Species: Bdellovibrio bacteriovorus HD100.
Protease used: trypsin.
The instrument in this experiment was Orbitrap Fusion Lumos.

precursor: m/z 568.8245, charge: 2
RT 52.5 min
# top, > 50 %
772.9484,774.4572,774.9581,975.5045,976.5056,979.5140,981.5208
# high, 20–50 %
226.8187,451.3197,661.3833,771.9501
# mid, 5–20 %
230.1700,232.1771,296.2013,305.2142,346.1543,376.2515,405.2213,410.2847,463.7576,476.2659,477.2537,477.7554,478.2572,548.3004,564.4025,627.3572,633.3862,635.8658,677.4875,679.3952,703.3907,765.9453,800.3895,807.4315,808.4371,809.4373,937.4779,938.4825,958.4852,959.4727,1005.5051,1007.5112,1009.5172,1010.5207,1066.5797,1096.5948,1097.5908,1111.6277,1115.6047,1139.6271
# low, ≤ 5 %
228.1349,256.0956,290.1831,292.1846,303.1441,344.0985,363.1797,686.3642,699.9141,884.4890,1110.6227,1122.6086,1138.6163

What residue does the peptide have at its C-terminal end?
R = arginine.

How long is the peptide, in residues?
7 residues long.

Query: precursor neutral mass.
A neutral mass of 1135.634 Da follows from (m/z − 1.00728) × 2.

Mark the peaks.
305.2142: cleaved tag, 346.1543: y3-NH3, 363.1797: y3, 476.2659: y4, 548.3004: b2, 633.3862: a3, 661.3833: b3, 686.3642: y6-NH3, 703.3907: y6, 774.4572: b4

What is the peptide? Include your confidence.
{"[+304.2071]-ENIIMGR": "85%"}